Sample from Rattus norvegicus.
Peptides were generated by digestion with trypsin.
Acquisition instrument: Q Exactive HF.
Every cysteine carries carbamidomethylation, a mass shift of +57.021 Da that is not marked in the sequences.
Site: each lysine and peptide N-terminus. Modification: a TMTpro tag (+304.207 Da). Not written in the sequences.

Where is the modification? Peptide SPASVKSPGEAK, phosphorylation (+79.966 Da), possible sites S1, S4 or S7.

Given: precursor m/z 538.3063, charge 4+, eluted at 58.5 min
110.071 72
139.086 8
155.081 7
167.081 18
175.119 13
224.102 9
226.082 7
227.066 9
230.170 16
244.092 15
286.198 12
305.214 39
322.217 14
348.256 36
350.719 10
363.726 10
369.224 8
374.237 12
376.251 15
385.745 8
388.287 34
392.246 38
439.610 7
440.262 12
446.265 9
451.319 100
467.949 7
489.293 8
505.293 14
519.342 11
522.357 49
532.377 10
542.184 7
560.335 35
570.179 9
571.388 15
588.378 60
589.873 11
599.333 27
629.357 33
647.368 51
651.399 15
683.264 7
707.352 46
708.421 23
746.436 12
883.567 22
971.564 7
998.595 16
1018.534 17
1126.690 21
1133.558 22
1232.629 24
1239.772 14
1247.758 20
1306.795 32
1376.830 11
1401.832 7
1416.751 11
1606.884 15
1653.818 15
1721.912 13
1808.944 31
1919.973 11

It is S7, and not S4, that fits b6²⁺ at 589.873, b4 at 647.368 and b5 at 746.436. Fits S7, not S1: b1 at 392.246, b4 at 647.368 and b5 at 746.436. The residue carrying it is S7: SPASVKS(+79.97)PGEAK.

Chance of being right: 99%
Ion assignments: 305.214 is whole tag; 392.246 is b1; 451.319 is y1; 522.357 is y2; 560.335 is b3; 589.873 is b6²⁺; 629.357 is b4-H2O; 647.368 is b4; 651.399 is y3; 708.421 is y4; 746.436 is b5; 1247.758 is b7-H3PO4; 1306.795 is y7-H3PO4; 1401.832 is b9-H3PO4